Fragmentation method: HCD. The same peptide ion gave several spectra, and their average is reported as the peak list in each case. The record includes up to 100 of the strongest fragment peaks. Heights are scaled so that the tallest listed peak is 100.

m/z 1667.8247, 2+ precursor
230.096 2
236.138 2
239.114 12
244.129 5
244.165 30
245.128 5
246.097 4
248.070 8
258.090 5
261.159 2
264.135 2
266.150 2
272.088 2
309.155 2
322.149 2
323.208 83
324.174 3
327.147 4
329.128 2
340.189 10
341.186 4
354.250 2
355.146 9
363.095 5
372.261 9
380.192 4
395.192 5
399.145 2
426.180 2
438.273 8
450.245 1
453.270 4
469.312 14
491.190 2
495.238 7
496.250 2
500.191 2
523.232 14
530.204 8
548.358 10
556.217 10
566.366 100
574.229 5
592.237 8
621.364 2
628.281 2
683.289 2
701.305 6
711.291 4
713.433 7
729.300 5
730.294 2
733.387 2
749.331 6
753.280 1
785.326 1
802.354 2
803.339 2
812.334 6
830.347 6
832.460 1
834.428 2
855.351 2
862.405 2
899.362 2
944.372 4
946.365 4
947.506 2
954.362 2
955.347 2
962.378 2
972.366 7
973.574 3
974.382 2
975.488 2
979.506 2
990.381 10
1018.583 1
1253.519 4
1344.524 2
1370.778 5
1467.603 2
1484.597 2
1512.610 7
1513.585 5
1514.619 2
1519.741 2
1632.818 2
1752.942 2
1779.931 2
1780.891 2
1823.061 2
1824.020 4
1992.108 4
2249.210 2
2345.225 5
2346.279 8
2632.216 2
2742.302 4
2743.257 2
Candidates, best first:
* SC(cam)DKTHTC(cam)PPC(cam)PAPELLGGPSVFLFPPKPK [high]
Chemical formula: C150H232N38O42S3
Backbone bonds with an ion: 16 of 29
Order not fixed by the main ion series: S1-C2, P9-C11, P12-A13, P14-L17, G18-V22, F23-L24, P29-K30
Peak assignments: 230.10 (int C(cam)P-CO); 239.11 (int TH); 244.13 (int DK); 244.17 (y2); 245.13 (int FP); 248.07 (b2); 258.09 (int C(cam)P); 261.16 (int FL); 266.15 (int PAP); 323.21 (int PPK); 329.13 (int C(cam)PA); 340.19 (int PEL); 341.19 (int GPSV); 354.25 (y3-H2O); 355.15 (int C(cam)PP); 363.10 (b3); 372.26 (y3); 395.19 (int PAPE); 399.15 (int HTC(cam)); 426.18 (int PC(cam)PA); 453.27 (int PELL); 469.31 (y4); 491.19 (b4); 500.19 (int THTC(cam)); 523.23 (int PPC(cam)PA); 566.37 (y5); 574.23 (b5-H2O); 592.24 (b5); 621.36 (int PAPELL); 701.31 (a6); 711.29 (b6-H2O); 713.43 (y6); 729.30 (b6); 730.29 (b6 iso1); 802.35 (a7); 812.33 (b7-H2O); 830.35 (b7); 962.38 (a8); 972.37 (b8-H2O); 973.57 (y8); 990.38 (b8); 1344.52 (b11); 1370.78 (y13); 1484.60 (a13); 1512.61 (b13); 1823.06 (y17)